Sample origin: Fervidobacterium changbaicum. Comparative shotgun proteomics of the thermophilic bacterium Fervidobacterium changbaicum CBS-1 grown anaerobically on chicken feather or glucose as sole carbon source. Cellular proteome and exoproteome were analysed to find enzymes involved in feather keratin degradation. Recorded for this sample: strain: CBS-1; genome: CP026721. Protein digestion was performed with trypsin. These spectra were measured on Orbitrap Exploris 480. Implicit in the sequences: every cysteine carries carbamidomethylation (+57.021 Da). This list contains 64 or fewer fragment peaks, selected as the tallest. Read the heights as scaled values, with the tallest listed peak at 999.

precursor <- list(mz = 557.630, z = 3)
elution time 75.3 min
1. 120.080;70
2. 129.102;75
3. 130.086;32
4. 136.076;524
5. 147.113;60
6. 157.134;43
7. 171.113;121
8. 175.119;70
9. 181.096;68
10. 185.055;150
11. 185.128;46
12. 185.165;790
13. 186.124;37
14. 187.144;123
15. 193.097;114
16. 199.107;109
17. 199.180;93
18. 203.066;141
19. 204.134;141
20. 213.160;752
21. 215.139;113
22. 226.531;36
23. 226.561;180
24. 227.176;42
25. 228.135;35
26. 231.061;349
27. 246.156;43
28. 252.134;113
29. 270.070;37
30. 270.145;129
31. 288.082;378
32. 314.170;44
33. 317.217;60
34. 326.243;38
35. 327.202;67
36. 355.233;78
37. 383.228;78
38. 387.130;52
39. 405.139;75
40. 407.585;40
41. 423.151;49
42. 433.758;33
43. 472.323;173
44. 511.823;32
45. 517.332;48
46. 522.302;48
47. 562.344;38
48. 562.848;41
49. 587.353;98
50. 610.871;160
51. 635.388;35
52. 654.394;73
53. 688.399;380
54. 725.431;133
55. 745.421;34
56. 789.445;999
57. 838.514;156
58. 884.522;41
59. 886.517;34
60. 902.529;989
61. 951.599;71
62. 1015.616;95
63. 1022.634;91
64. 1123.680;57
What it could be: {"DDGYPTAIIAHTVIGK": 0.99}
Mods: none
Source protein: Transketolase (CBS1_07350, A0AAE5XBJ7)
Position in protein: 224-239
Taxon: Fervidobacterium changbaicum
Neutral mass: 1669.868 Da
Residues whose order the peaks leave open: T12-V13
Ions assigned: 129.102 (y1-18), 130.086 (y1-17), 136.076 (imm(Y)), 147.113 (y1), 186.124 (y2-18), 203.066 (a2), 204.134 (y2), 231.061 (b2), 252.134 (int PTA-18), 270.070 (b3-18), 270.145 (int PTA), 288.082 (b3), 317.217 (y3), 383.228 (int PTAI), 511.823 (y10(2+)), 517.332 (y5), 562.344 (y11(2+)), 562.848 (y11(2+) M+1), 610.871 (y12(2+)), 654.394 (y6), 725.431 (y7), 838.514 (y8), 951.599 (y9), 1022.634 (y10), 1123.680 (y11)